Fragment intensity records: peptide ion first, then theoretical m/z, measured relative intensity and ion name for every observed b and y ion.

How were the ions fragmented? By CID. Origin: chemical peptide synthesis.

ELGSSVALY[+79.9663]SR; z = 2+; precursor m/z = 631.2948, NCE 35
<peaks>
{"mz": 243.134, "int": 4} b2
{"mz": 262.151, "int": 12} y2
{"mz": 300.155, "int": 1} b3
{"mz": 387.187, "int": 2} b4
{"mz": 438.205, "int": 10} y7^2
{"mz": 474.219, "int": 2} b5
{"mz": 481.721, "int": 3} y8^2
{"mz": 505.181, "int": 59} y3
{"mz": 510.232, "int": 6} y9^2
{"mz": 566.774, "int": 2} y10^2
{"mz": 573.288, "int": 12} b6
{"mz": 618.265, "int": 38} y4
{"mz": 644.325, "int": 3} b7
{"mz": 689.302, "int": 100} y5
{"mz": 757.409, "int": 6} b8
{"mz": 788.370, "int": 17} y6
{"mz": 875.402, "int": 15} y7
{"mz": 962.434, "int": 2} y8
{"mz": 1000.439, "int": 5} b9
{"mz": 1019.456, "int": 14} y9
</peaks>

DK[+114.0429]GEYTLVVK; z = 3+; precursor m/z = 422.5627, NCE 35
<peaks>
{"mz": 123.594, "int": 1} y2^2
{"mz": 147.113, "int": 21} y1
{"mz": 173.128, "int": 37} y3^2
{"mz": 179.590, "int": 3} b2^2
{"mz": 208.100, "int": 2} b3^2
{"mz": 229.670, "int": 33} y4^2
{"mz": 246.181, "int": 21} y2
{"mz": 272.622, "int": 39} b4^2
{"mz": 280.194, "int": 34} y5^2
{"mz": 345.250, "int": 99} y3
{"mz": 354.153, "int": 27} b5^2
{"mz": 358.172, "int": 37} b2
{"mz": 361.726, "int": 58} y6^2
{"mz": 404.677, "int": 90} b6^2
{"mz": 415.194, "int": 10} b3
{"mz": 454.758, "int": 31} y8^2
{"mz": 458.334, "int": 82} y4
{"mz": 461.219, "int": 55} b7^2
{"mz": 510.753, "int": 26} b8^2
{"mz": 544.236, "int": 28} b4
{"mz": 559.381, "int": 100} y5
{"mz": 560.288, "int": 34} b9^2
{"mz": 575.827, "int": 17} y9^2
{"mz": 707.299, "int": 19} b5
{"mz": 722.445, "int": 53} y6
{"mz": 808.347, "int": 14} b6
{"mz": 851.487, "int": 2} y7
{"mz": 921.431, "int": 5} b7
{"mz": 1020.500, "int": 1} b8
</peaks>

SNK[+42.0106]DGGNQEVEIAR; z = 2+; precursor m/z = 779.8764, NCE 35
<peaks>
{"mz": 246.156, "int": 28} y2
{"mz": 358.154, "int": 2} b7^2
{"mz": 359.240, "int": 37} y3
{"mz": 372.188, "int": 27} b3
{"mz": 487.215, "int": 22} b4
{"mz": 488.283, "int": 100} y4
{"mz": 544.236, "int": 5} b5
{"mz": 587.351, "int": 35} y5
{"mz": 594.286, "int": 1} y11^2
{"mz": 601.258, "int": 6} b6
{"mz": 657.302, "int": 10} b12^2
{"mz": 679.339, "int": 91} y12^2
{"mz": 715.301, "int": 13} b7
{"mz": 716.394, "int": 36} y6
{"mz": 736.360, "int": 8} y13^2
{"mz": 843.359, "int": 9} b8
{"mz": 844.452, "int": 29} y7
{"mz": 958.495, "int": 14} y8
{"mz": 972.402, "int": 13} b9
{"mz": 1015.517, "int": 17} y9
{"mz": 1071.470, "int": 29} b10
{"mz": 1072.538, "int": 81} y10
{"mz": 1187.565, "int": 59} y11
{"mz": 1200.513, "int": 21} b11
{"mz": 1313.597, "int": 28} b12
{"mz": 1357.671, "int": 2} y12
{"mz": 1384.634, "int": 14} b13
</peaks>

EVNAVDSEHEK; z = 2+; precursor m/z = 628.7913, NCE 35
<peaks>
{"mz": 229.118, "int": 7} b2
{"mz": 276.155, "int": 6} y2
{"mz": 315.148, "int": 2} y5^2
{"mz": 343.161, "int": 10} b3
{"mz": 372.662, "int": 1} y6^2
{"mz": 413.214, "int": 18} y3
{"mz": 414.198, "int": 23} b4
{"mz": 457.714, "int": 8} y8^2
{"mz": 491.217, "int": 1} b9^2
{"mz": 513.267, "int": 14} b5
{"mz": 514.736, "int": 64} y9^2
{"mz": 542.257, "int": 6} y4
{"mz": 555.739, "int": 4} b10^2
{"mz": 564.270, "int": 15} y10^2
{"mz": 715.326, "int": 4} b7
{"mz": 744.316, "int": 100} y6
{"mz": 843.384, "int": 59} y7
{"mz": 844.368, "int": 20} b8
{"mz": 914.421, "int": 24} y8
{"mz": 981.427, "int": 13} b9
{"mz": 1028.464, "int": 33} y9
{"mz": 1110.470, "int": 10} b10
</peaks>

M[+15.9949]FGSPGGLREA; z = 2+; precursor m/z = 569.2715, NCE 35
<peaks>
{"mz": 219.098, "int": 2} y2
{"mz": 295.111, "int": 23} b2
{"mz": 350.193, "int": 3} y7^2
{"mz": 352.133, "int": 8} b3
{"mz": 375.199, "int": 14} y3
{"mz": 422.220, "int": 4} y9^2
{"mz": 439.165, "int": 36} b4
{"mz": 460.226, "int": 4} b9^2
{"mz": 488.283, "int": 5} y4
{"mz": 495.754, "int": 3} y10^2
{"mz": 524.748, "int": 39} b10^2
{"mz": 536.217, "int": 2} b5
{"mz": 545.304, "int": 9} y5
{"mz": 593.239, "int": 1} b6
{"mz": 602.326, "int": 4} y6
{"mz": 699.378, "int": 100} y7
{"mz": 786.410, "int": 15} y8
{"mz": 843.432, "int": 37} y9
{"mz": 919.445, "int": 4} b9
{"mz": 990.500, "int": 2} y10
</peaks>

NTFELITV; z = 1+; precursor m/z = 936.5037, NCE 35
<peaks>
{"mz": 363.166, "int": 2} b3
{"mz": 445.302, "int": 1} y4
{"mz": 492.209, "int": 7} b4
{"mz": 605.293, "int": 47} b5
{"mz": 718.377, "int": 100} b6
{"mz": 721.413, "int": 2} y6
{"mz": 819.425, "int": 43} b7
</peaks>